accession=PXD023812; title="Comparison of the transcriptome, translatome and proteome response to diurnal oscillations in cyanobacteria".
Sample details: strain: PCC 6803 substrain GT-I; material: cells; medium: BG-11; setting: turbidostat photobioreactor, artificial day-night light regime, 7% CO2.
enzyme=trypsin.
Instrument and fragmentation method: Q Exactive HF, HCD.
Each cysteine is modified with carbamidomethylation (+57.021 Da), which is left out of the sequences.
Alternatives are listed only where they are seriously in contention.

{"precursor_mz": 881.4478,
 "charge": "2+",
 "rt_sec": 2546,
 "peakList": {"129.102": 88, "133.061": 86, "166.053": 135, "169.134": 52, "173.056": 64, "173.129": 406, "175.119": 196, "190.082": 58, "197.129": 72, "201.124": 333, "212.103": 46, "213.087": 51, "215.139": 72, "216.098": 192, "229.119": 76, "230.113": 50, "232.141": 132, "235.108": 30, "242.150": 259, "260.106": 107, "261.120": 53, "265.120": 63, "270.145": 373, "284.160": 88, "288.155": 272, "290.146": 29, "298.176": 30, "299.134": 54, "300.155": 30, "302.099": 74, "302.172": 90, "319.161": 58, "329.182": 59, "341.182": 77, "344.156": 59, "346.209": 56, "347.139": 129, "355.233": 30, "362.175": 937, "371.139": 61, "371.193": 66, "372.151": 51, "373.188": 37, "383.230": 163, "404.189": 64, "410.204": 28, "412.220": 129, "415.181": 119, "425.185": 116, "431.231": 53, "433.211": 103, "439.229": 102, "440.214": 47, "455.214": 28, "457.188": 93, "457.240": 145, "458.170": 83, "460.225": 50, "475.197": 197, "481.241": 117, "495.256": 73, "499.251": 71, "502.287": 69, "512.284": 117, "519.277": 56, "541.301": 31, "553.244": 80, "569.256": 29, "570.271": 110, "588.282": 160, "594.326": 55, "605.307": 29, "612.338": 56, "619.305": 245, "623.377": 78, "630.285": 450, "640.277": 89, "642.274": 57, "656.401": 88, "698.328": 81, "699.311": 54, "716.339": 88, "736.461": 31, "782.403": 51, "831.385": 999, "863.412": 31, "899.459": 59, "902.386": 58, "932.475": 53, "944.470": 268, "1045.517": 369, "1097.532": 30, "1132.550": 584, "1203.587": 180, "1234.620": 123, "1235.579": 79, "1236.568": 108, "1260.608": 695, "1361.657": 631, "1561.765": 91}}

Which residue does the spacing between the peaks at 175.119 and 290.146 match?
Here the gap is 115.027, a match for aspartate (D) with its residue mass of 115.027.

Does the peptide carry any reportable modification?
No, none to report.

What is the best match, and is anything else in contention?
SISITGASTLPDTEVDR - 99%

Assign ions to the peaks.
{"175.12": "y1", "290.15": "y2", "619.31": "y5", "831.39": "y7", "944.47": "y8", "1045.52": "y9", "1132.55": "y10", "1203.59": "y11", "1260.61": "y12", "1361.66": "y13", "1561.77": "y15", "201.12": "b2", "288.16": "b3", "502.29": "b5", "270.15": "b3-H2O", "383.23": "b4-H2O", "541.30": "b6-H2O", "612.34": "b7-H2O", "173.13": "a2", "197.13": "IT-H2O internal", "212.10": "TGA-H2O internal", "213.09": "PD internal", "215.14": "IT internal", "216.10": "GAS internal", "229.12": "EV internal", "230.11": "TGA internal", "284.16": "SIT-H2O internal", "302.17": "SIT internal"}

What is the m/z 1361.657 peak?
Ion y13 is the peak at m/z 1361.657: the last 13 residues (TGASTLPDTEVDR), charge 1+.

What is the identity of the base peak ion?
The ion y7 accounts for m/z 831.385: the last 7 residues (PDTEVDR), charge 1+.

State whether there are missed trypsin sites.
Zero missed sites.

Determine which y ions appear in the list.
y1, y2, y5, y7, y8, y9, y10, y11, y12, y13 and y15.